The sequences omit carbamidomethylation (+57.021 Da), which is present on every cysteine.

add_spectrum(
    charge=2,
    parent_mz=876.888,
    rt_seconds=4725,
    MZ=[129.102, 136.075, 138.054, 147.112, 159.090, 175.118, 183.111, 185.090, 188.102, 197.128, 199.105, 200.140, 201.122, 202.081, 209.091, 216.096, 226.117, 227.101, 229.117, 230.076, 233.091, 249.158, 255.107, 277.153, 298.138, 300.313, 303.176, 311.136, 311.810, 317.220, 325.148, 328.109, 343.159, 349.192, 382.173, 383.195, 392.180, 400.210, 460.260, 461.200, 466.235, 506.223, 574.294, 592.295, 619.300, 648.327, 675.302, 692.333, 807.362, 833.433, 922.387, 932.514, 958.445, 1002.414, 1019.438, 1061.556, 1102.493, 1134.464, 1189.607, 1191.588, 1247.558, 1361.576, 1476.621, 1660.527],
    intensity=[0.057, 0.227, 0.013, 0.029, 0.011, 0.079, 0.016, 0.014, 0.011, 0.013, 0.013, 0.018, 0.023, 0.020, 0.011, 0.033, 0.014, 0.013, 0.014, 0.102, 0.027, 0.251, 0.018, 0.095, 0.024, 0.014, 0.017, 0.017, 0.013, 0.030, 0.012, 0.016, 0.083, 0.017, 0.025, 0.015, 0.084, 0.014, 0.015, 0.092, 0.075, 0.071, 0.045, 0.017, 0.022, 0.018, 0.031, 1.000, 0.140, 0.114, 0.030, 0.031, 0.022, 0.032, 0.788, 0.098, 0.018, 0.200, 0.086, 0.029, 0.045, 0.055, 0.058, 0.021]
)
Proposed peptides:
- YIDNIDPDDPEYQR (confidence 99%)
PTMs: none; Elemental formula: C76H109N19O29; Matched intensity: 76%
Labelled peaks: {"y5": 692.333, "y8": 1019.438, "a2": 249.158, "Imm-Y": 136.075, "y9": 1134.464, "y6": 807.362, "internal DN": 230.076, "b2": 277.153, "b3": 392.180, "internal IDN": 343.159, "y1": 175.118, "y3": 466.235, "b4": 506.223, "y12": 1476.621, "y10": 1247.558, "y8-NH3": 1002.414, "y5-NH3": 675.302, "y7": 922.387, "internal ID-CO": 201.122, "b5": 619.300, "internal DN-CO": 202.081, "y2": 303.176, "internal ID": 229.117, "internal PE-CO": 199.105, "internal PE": 227.101, "internal PE-H2O": 209.091}

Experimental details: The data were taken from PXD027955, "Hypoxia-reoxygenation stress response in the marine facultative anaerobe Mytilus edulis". The sample was taken from Mytilus edulis. Experimental condition: material: digestive gland mitochondria; extract: phosphoprotein enrichment; treatment: hypoxia-reoxygenation (10 min anoxia, 15 min reoxygenation). The sample was digested using trypsin. MS instrument: Q Exactive.